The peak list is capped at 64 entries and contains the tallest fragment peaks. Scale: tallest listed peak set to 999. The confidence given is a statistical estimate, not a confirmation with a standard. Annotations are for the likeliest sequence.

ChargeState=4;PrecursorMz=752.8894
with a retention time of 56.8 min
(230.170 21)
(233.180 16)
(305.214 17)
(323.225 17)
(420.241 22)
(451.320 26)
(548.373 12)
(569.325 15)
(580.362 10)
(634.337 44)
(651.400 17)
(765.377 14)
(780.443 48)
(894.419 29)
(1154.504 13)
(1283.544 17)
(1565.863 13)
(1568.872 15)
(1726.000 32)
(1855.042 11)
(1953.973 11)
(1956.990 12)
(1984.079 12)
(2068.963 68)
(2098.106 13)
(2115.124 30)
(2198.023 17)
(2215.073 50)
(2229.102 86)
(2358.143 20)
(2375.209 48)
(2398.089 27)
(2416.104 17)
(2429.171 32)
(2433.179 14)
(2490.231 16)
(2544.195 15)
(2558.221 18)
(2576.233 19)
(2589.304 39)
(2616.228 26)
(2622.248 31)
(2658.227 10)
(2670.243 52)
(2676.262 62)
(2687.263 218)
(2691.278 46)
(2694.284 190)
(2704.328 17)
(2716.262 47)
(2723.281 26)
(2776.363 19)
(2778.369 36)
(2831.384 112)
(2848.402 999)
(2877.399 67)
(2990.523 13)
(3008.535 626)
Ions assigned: intact tag at 305.214 | b1 at 420.241 | y1 at 451.320 | y2 at 580.362 | b3 at 634.337 | y3 at 651.400 | b4 at 765.377 | y4 at 780.443 | b5 at 894.419 | b7 at 1154.504 | b8 at 1283.544 | y9 at 1726.000 | y10 at 1855.042 | y11 at 1984.079 | y12-NH3 at 2098.106 | y12 at 2115.124 | b13 at 2229.102 | b14 at 2358.143 | y14 at 2375.209 | b15 at 2429.171 | y15 at 2490.231 | b16 at 2558.221 | y16 at 2589.304 | precursor at 3008.535
Suggested sequence: (tmtpro)-DVDMEMEEIRK(tmtpro)EDEAEK(tmtpro) (very strong)
Modifications: a TMTpro tag on the N-terminus, a TMTpro tag on K11 and a TMTpro tag on K17
Elemental formula: C108[13C]21H213N25[15N]6O45S2
Calculated mass: 3007.5300 Da
Bond coverage: 12 of 16
Observed mass: 3007.528 Da

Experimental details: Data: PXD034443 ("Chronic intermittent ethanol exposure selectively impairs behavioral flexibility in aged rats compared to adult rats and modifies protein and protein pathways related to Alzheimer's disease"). The sample was taken from Rattus norvegicus. Sample conditions: material: hippocampus; time: aged (70 weeks old at start); tmt mix: ethanol gavage and water gavage rats; fraction: 11. Proteolysis was carried out with trypsin. Recorded on Q Exactive HF.